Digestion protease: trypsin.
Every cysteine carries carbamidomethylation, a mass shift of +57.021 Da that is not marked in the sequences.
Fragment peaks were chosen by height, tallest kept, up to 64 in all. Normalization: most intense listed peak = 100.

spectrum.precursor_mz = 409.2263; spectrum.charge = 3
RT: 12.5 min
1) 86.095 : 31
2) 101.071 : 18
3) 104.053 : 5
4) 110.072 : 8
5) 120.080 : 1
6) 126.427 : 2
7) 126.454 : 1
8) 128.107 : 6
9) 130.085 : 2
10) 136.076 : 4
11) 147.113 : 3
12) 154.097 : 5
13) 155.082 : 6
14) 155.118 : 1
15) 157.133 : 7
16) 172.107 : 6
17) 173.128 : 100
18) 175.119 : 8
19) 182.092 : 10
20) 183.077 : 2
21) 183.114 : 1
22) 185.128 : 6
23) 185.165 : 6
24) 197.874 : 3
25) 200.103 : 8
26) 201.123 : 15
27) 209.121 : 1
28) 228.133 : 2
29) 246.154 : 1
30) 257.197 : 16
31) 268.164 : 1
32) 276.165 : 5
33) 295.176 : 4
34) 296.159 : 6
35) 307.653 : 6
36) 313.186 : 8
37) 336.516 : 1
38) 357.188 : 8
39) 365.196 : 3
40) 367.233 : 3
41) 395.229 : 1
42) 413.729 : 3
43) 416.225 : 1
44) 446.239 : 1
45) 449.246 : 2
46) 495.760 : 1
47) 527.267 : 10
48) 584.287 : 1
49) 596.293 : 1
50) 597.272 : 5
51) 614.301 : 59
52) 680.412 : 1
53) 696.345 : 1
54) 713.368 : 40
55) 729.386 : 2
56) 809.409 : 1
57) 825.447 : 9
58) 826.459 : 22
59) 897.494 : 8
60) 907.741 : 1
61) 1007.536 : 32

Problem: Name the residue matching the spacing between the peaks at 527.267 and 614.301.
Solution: The observed gap, 87.034, agrees with the residue mass of serine (S), 87.032.

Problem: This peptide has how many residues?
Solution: A total of 11 residues.

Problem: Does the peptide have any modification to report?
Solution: No, none.

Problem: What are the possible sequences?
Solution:
1. TVQALVSNHTR [99%]

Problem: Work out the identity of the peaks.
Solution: 86.10 is imm L/I | 101.07 is imm Q | 110.07 is imm H | 157.13 is internal-AL-CO | 172.11 is internal-QA-CO | 173.13 is a(2) | 175.12 is y(1) | 183.11 is b(2)-H2O | 185.13 is internal-AL | 200.10 is internal-QA | 201.12 is b(2) | 228.13 is internal-VQ | 276.17 is y(2) | 307.65 is y(5) 2+ | 313.19 is internal-QAL | 357.19 is y(6) 2+ | 413.73 is y(7) 2+ | 449.25 is y(8) 2+ | 527.27 is y(4) | 596.29 is y(5)-H2O | 597.27 is y(5)-NH3 | 614.30 is y(5) | 696.35 is y(6)-NH3 | 713.37 is y(6) | 826.46 is y(7) | 897.49 is y(8) | 1007.54 is y(9)-H2O

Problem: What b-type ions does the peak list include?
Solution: b2.

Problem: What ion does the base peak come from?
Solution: m/z 173.128 is due to a(2), that is, the first 2 residues (TV), charge 1+, minus CO.